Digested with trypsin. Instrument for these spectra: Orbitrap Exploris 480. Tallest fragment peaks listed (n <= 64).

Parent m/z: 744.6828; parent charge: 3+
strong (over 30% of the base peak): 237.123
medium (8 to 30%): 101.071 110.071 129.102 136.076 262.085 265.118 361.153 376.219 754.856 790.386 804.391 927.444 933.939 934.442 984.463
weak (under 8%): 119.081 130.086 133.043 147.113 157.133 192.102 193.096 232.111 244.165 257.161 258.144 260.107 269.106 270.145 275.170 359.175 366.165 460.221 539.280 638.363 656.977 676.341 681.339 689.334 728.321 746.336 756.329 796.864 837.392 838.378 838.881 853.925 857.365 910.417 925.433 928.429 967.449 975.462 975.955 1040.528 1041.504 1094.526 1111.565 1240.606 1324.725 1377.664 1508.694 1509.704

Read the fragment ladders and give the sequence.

Precursor at m/z 744.6828 and 3+, hence neutral mass 2231.027 Da.

The y ions, taken from the C-terminus, build up from water plus a proton (19.018):
y1 147.113: +128.095 = K
y2 275.170: +128.057 = Q
y3 376.219: +101.049 = T
y4 539.280: +163.061 = Y
y5 676.341: +137.061 = H
y6 790.386: +114.045 = N
y7 927.444: +137.058 = H
y8 1040.528: +113.084 = L/I
y9 1111.565: +71.037 = A
y10 1240.606: +129.041 = E
y11 1377.664: +137.058 = H
y12 1508.694: +131.030 = M
Whole peptide (MH+) minus the last y ion: 723.34 = a gap that this step does not resolve

From the N-terminus, the b series, with one proton (1.007) as its origin:
b2 265.118: +264.111 = tentatively T + Y, order unknown
b3 366.165: +101.047 = T

Joining the ladders at b 366.165 and y 1508.694: 358.18 = a gap that this step does not resolve

From these steps alone: [gap 264.111]T[gap 358.18]MHEALHNHYTQK. I and L are not distinguished.

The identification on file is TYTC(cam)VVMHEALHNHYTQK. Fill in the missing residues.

TY accounts for the 264.111 gap (calc. 264.111).
C(cam)VV accounts for the 358.18 gap (calc. 358.167).
Whole peptide: calculated 2231.025 Da, measured 2231.027.

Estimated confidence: 0.99
What each peak is: imm(Q) at 101.071, imm(H) at 110.071, y1-H2O at 129.102, y1-NH3 at 130.086, imm(C(cam)) at 133.043, imm(Y) at 136.076, y1 at 147.113, int(C(cam)V-CO) at 232.111, a2 at 237.123, y2-H2O at 257.161, y2-NH3 at 258.144, int(C(cam)V) at 260.107, int(TC(cam)) at 262.085, b2 at 265.118, int(MH) at 269.106, y4²⁺ at 270.145, y2 at 275.170, int(C(cam)VV) at 359.175, int(TC(cam)V) at 361.153, b3 at 366.165, y3 at 376.219, int(TC(cam)VV) at 460.221, y4 at 539.280, y5 at 676.341, y11²⁺ at 689.334, y12-NH3²⁺ at 746.336, y12²⁺ at 754.856, y6 at 790.386, y13²⁺ at 804.391, b14-H2O²⁺ at 838.378, b14-H2O²⁺+i at 838.881, y14²⁺ at 853.925, y7-NH3 at 910.417, y15-NH3²⁺ at 925.433, y7 at 927.444, y15²⁺ at 933.939, y15²⁺+i at 934.442, y16-H2O²⁺ at 975.462, y16-NH3²⁺ at 975.955, y16²⁺ at 984.463, y8 at 1040.528, y9 at 1111.565, y10 at 1240.606, y11 at 1377.664, y12 at 1508.694, y12+i at 1509.704